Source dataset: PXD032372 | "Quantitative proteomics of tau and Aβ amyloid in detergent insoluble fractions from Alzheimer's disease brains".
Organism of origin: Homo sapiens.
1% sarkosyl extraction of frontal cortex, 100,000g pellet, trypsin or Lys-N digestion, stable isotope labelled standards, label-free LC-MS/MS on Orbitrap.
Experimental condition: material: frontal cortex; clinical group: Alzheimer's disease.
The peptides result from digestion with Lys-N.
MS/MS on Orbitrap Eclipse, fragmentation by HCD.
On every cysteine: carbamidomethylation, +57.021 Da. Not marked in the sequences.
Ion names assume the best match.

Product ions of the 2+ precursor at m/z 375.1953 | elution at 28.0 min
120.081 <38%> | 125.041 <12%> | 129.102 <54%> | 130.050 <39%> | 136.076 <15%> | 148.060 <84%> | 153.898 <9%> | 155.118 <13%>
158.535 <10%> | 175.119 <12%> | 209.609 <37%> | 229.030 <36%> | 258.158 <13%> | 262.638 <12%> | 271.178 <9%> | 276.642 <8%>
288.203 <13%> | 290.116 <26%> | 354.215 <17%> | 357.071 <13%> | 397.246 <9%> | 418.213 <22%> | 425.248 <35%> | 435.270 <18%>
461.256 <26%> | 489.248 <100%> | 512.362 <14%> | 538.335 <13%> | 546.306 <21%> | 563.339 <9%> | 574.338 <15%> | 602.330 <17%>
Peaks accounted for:
y1 +E 148.060
b3 +KAA 271.178
b4 +M(ox) 418.213
b4^2 209.609
b5 +A 489.248
b6 +L 602.330
y1-H2O 130.050
b4-CH4SO 354.215
b5-CH4SO 425.248
b6-CH4SO 538.335
a5 461.256
a6 574.338
int(AAM(ox)) 290.116
Putative peptide: KAAM(ox)ALE
Estimated probability: 95%
Other candidates: -
Mods: oxidation on M4 | Precursor error: -3.8 ppm | Intensity explained: 57% | Bonds covered: 4 of 6 | Source protein: Ferritin light chain (FTL, P02792) | Residues: 98-104 | Taxon: Homo sapiens | Residues the ladder does not order: K1-A3